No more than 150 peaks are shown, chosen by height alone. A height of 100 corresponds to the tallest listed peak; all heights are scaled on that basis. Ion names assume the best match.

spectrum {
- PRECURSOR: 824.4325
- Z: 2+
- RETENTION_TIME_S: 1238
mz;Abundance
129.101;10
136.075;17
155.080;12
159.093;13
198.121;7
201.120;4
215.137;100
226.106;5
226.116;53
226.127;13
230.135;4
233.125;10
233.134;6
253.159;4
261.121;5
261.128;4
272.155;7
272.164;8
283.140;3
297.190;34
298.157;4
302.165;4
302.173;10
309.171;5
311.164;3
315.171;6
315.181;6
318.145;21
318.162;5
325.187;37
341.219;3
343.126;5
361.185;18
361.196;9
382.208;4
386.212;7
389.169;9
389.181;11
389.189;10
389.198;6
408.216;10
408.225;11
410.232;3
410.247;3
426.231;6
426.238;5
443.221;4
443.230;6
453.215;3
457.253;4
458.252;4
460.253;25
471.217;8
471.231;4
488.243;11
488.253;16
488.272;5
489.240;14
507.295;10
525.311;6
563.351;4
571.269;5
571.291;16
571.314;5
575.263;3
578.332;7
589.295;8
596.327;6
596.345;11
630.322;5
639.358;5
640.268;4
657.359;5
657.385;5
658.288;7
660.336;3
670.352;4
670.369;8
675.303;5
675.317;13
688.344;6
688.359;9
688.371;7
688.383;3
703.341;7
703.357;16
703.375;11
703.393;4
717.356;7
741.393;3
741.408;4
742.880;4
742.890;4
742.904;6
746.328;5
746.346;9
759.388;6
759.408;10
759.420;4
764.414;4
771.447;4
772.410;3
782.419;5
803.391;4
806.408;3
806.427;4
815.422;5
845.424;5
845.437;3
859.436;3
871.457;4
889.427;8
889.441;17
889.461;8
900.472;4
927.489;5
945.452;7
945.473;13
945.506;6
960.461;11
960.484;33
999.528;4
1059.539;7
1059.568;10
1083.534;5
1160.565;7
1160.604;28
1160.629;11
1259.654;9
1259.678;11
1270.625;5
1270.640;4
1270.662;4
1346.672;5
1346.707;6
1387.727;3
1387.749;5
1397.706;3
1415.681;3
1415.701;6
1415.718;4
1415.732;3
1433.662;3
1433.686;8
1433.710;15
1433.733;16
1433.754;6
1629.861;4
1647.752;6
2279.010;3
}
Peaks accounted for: 215.137 y2+, 302.173 y3+, 389.198 y4+, 575.263 y6+, 703.357 y7+, 889.441 y8+, 960.484 y9+, 1059.539 y10+, 1160.604 y11+, 1387.749 y14+, 742.904 y15++, 261.121 b2+, 318.145 b3+, 389.181 b4+, 488.253 b5+, 589.295 b6+, 688.371 b7+, 759.408 b8+, 945.473 b9+, 1259.654 b12+, 630.322 b12++, 1346.672 b13+, 1433.710 b14+, 717.356 b14++, 871.457 y8-H2O+, 657.359 y13-NH3++, 571.291 b6-H2O+, 670.369 b7-H2O+, 741.393 b8-H2O+, 927.489 b9-H2O+, 1415.701 b14-H2O+, 233.125 a2+, 361.185 a4+, 460.253 a5+, 815.422 precursor-H2O++, 155.080 internal PG, 201.120 internal VT, 226.116 internal PGA, 272.164 internal AVT, 315.171 internal KAD, 315.181 internal WK, 325.187 internal PGAV, 386.212 internal AWK, 426.238 internal PGAVT, 457.253 internal AWKA, 525.311 internal PGAVTV, 136.075 immonium Y, 159.093 immonium W
Putative peptide: YPGAVTVAWKADSSPV
Conf.: very high, 99%
Calculated mass: 1646.8304 Da | Precursor mass error: +12.1 ppm | Intensity explained: 51% | Cleavages seen: 13 of 15 | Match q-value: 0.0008 | Order taken from the database: A11-D12, P15-V16

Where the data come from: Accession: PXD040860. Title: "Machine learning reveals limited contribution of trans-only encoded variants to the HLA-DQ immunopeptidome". Source species: Homo sapiens. Conditions of this sample: run type: fraction series; strain: IHW09061; material: HLA-homozygous B lymphoblastoid cells; medium: RPMI with 15% fetal bovine serum and sodium pyruvate; extract: HLA-DQ-bound peptides (SPVL3 antibody affinity eluate); fraction: RP-HPLC fraction 21. Protease: none. Tandem mass spectra were obtained on TripleTOF 5600.